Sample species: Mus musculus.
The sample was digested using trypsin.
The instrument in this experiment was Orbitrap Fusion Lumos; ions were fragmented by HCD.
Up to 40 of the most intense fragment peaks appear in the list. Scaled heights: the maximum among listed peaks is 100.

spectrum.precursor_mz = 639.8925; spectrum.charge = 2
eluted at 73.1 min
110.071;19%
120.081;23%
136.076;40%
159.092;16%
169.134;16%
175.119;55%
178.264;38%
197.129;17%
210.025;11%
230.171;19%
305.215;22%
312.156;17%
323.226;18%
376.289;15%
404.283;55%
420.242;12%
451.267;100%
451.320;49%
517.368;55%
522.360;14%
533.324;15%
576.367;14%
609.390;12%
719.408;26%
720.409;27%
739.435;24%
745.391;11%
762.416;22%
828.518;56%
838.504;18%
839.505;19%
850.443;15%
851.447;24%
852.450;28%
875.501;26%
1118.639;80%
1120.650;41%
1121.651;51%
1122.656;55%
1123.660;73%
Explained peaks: 136.076 is imm(Y) | 175.119 is y(1) | 305.215 is tag ion | 312.156 is int(PVD) | 376.289 is a(1) | 404.283 is b(1) | 451.267 is y(3) | 517.368 is b(2) | 745.391 is y(6)-NH3 | 762.416 is y(6) | 828.518 is b(5) | 875.501 is y(7)
Candidates: {"(tmtpro)-VLPVDYLR": "98%"}
Calculated mass: 1277.7668 Da | Error: +2.8 ppm | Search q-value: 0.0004 | Organism: Mus musculus | Neutral mass: 1277.770 Da | Residues the ladder does not order: P3-D5, Y6-L7